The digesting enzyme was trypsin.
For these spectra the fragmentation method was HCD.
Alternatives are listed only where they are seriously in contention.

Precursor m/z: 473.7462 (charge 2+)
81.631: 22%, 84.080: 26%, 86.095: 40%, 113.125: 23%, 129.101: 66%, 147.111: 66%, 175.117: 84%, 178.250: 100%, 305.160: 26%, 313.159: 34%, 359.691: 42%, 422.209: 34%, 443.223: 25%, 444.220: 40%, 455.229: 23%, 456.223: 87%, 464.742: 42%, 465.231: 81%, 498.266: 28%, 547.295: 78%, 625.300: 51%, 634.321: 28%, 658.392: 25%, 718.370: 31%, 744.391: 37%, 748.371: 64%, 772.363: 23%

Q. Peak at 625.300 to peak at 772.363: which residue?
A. The distance between the peaks is 147.063, which fits the residue mass of phenylalanine (F), 147.068.

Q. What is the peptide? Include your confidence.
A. (+42.01)-RNSPQFR (probable)

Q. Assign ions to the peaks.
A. 175.117 [y1], 305.160 [y2-NH3], 313.159 [b2], 464.742 [precursor-H2O++], 465.231 [precursor-NH3++], 547.295 [y4], 625.300 [b5], 634.321 [y5], 748.371 [y6], 772.363 [b6]

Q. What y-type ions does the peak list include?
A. y1, y4, y5 and y6.

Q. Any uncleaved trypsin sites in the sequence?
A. The missed-cleavage count is 1, with no cut after R1.

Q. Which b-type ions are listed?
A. b2, b5 and b6.